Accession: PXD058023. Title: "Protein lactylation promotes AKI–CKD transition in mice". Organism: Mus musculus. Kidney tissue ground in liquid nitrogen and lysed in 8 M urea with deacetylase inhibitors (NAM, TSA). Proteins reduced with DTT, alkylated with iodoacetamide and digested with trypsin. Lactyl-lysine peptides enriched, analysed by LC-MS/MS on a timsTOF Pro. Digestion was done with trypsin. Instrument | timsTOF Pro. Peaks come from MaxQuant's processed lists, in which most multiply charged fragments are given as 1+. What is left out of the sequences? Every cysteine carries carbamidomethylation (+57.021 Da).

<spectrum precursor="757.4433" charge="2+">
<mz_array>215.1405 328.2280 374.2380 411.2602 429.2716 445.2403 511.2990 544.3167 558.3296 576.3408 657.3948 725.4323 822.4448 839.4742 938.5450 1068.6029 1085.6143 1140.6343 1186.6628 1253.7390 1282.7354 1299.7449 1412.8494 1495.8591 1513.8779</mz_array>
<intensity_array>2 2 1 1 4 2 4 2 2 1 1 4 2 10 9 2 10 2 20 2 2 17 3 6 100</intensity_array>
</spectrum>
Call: TLITFVNK[+86.0368]HLNK
Reliability: probable
Mass error: +3.7 ppm
Explained intensity: 93%
Bonds covered: 9 of 11
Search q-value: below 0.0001
Taxon: Mus musculus
Order taken from the database: T1-L2, N11-K12
Annotation:
precursor: 1513.8779
y9: 1186.6628
y10: 1299.7449
y6: 839.4742
y8: 1085.6143
y7: 938.5450
y4: 511.2990
b4: 429.2716
y5: 725.4323
b5-18: 558.3296
y6-17: 822.4448
b10: 1253.7390
b2: 215.1405
b9: 1140.6343
b3: 328.2280
y3: 374.2380
b4-18: 411.2602
b5: 576.3408
b6-18: 657.3948